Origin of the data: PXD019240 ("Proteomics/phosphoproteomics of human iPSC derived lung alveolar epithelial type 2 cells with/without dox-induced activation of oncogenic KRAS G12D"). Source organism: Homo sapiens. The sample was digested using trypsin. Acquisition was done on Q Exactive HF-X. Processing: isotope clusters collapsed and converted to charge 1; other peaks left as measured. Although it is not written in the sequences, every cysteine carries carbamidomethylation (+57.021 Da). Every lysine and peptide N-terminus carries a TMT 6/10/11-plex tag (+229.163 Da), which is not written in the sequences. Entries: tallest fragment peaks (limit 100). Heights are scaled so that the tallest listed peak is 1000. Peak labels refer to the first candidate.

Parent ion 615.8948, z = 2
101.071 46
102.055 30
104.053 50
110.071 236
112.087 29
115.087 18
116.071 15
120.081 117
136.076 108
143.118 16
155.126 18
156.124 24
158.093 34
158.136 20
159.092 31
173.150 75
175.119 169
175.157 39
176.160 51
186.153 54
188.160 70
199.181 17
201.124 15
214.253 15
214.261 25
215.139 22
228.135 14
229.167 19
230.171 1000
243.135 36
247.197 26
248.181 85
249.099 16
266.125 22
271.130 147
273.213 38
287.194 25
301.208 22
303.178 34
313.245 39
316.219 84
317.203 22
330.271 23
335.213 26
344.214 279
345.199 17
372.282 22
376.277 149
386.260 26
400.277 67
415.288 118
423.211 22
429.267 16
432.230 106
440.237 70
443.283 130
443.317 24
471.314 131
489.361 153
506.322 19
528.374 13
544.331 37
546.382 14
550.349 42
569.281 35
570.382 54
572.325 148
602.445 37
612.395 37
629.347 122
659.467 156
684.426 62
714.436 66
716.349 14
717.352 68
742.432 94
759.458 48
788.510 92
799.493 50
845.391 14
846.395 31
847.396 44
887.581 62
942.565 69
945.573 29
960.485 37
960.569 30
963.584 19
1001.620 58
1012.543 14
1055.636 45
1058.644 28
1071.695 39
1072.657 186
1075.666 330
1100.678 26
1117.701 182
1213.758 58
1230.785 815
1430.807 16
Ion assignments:
489.361 → y2 +KL
602.445 → y3 +L
659.467 → y4 +G
788.510 → y5 +E
887.581 → y6 +V
344.214 → b1 +N
443.283 → b2 +V
572.325 → b3 +E
629.347 → b4 +G
742.432 → b5 +L
550.349 → b6 2+ +K
316.219 → a1
415.288 → a2
544.331 → a3
714.436 → a5
1230.785 → parent
528.374 → GLK internal
102.055 → E immonium
230.171 → tag ion
Best candidate: NVEGLKL, 0.98
Mods: only the fixed ones
Calculated monoisotopic mass: 1229.7749 Da
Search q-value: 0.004
Observed mass: 1229.775 Da